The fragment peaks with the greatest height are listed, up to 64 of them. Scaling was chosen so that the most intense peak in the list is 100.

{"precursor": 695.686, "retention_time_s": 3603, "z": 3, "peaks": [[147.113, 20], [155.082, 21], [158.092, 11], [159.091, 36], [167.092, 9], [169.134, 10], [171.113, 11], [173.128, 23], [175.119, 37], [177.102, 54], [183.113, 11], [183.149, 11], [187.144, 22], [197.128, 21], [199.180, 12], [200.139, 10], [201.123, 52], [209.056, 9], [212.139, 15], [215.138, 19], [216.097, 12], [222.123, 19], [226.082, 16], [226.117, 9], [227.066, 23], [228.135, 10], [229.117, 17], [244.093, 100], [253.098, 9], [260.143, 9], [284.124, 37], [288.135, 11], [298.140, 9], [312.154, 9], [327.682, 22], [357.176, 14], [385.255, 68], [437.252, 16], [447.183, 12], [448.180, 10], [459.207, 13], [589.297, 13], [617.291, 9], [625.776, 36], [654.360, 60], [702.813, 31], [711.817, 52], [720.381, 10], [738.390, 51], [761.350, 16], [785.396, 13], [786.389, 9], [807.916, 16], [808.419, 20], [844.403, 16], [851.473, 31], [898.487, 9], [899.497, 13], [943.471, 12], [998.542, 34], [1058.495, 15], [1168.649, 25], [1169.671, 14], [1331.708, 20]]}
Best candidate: DQLNPGEYGLFLGTAH[+57.0215]PAK (70%)
Fragment ions: 147.113: y1; 200.139: y2-18; 201.123: y2-17; 216.097: a2; 226.082: b2-18; 227.066: b2-17; 244.093: b2; 284.124: int. PGE; 357.176: b3; 617.291: int. PGEYGL; 720.381: y7-18; 738.390: y7; 807.916: y15^2; 808.419: y15^2 iso1; 851.473: y8; 998.542: y9; 1168.649: y11; 1331.708: y12

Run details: Species of origin: Escherichia coli. For digestion, trypsin was used. Instrument: Q Exactive (fragmentation by HCD).